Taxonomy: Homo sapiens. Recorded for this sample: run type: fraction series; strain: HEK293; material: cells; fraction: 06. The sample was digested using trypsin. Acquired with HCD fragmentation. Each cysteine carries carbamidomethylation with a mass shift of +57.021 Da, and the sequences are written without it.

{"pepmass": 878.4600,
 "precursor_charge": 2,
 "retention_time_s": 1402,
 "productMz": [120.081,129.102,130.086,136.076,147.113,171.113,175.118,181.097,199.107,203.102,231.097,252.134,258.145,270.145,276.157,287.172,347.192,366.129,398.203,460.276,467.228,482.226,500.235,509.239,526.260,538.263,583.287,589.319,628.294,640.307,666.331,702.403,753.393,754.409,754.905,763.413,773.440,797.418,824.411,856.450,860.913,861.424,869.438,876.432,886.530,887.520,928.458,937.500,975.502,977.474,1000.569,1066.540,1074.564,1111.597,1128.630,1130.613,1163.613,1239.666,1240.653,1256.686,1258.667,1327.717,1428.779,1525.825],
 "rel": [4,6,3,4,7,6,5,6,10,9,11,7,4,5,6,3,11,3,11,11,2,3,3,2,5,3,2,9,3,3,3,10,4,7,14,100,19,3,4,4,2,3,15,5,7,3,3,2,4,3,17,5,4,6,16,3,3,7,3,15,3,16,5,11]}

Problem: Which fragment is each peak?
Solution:
mz,ion
147.113,y1
276.157,y2
347.192,y3
460.276,y4
589.319,y5
702.403,y6
773.440,y7
886.530,y8
1000.569,y9
1128.630,y10
1256.686,y11
1327.717,y12
1428.779,y13
1525.825,y14
763.413,y14^2
231.097,b2
500.235,b5
628.294,b6
129.102,y1-H2O
130.086,y1-NH3
258.145,y2-H2O
1111.597,y10-NH3
1239.666,y11-NH3
754.409,y14-H2O^2
754.905,y14-NH3^2
482.226,b5-H2O
203.102,a2
171.113,internal-PT-CO
181.097,internal-PT-H2O
199.107,internal-PT
252.134,internal-PTA-H2O
270.145,internal-PTA
398.203,internal-PTAQ
526.260,internal-PTAQQ
640.307,internal-PTAQQN

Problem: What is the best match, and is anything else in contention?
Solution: TEPTAQQNLALQ(deam)LAEK
Assignment confidence: 99%

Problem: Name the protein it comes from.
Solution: Eukaryotic translation initiation factor 3 subunit C-like protein (EIF3CL, B5ME19), residues 848 to 863 (not unique: other genes encoding it, 1).